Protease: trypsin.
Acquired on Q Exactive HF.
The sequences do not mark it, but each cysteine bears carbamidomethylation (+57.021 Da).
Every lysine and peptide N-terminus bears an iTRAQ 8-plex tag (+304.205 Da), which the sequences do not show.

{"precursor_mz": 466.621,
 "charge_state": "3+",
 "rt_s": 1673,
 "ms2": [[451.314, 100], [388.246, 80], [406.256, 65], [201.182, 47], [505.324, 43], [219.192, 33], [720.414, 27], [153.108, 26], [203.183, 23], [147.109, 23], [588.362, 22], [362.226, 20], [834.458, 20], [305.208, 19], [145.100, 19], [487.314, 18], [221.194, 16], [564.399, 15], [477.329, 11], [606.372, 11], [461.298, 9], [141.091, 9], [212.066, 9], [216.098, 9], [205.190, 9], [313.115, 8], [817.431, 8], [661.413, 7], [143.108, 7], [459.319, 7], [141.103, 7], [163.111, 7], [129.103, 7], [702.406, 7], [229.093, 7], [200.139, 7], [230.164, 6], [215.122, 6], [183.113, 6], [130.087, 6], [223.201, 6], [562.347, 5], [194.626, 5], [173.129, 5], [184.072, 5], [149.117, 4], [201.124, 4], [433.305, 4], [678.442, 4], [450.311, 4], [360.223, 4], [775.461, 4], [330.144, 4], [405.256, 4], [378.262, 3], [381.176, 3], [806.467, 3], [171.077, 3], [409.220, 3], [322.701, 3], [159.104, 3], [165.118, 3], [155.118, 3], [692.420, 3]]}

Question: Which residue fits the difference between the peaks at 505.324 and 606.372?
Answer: The gap is 101.048, which matches threonine (T), residue mass 101.048.

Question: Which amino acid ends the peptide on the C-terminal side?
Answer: It is lysine (K).

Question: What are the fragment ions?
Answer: 173.13 is internal-VT-28 | 183.11 is internal-VT-18 | 201.12 is internal-VT | 216.10 is internal-TN | 229.09 is internal-NN | 305.21 is tag ion | 378.26 is a1 | 406.26 is b1 | 433.31 is y1-18 | 451.31 is y1 | 477.33 is a2 | 487.31 is b2-18 | 505.32 is b2 | 564.40 is y2 | 588.36 is b3-18 | 606.37 is b3 | 661.41 is y3-17 | 678.44 is y3 | 692.42 is a4 | 702.41 is b4-18 | 720.41 is b4 | 775.46 is y4-17 | 806.47 is a5 | 817.43 is b5-17 | 834.46 is b5

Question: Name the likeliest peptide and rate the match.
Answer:
* TVTNNLK (0.99)

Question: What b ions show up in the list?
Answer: b1, b2, b3, b4 and b5.

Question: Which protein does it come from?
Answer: Tropomyosin alpha-1 chain (A0A8C2NKX4), residues 230 to 236; number of other genes with the same peptide: 3.

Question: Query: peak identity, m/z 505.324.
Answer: Peak at m/z 505.324, assigned b2: the first 2 residues (TV), charge 1+.

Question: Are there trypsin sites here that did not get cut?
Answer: None were missed.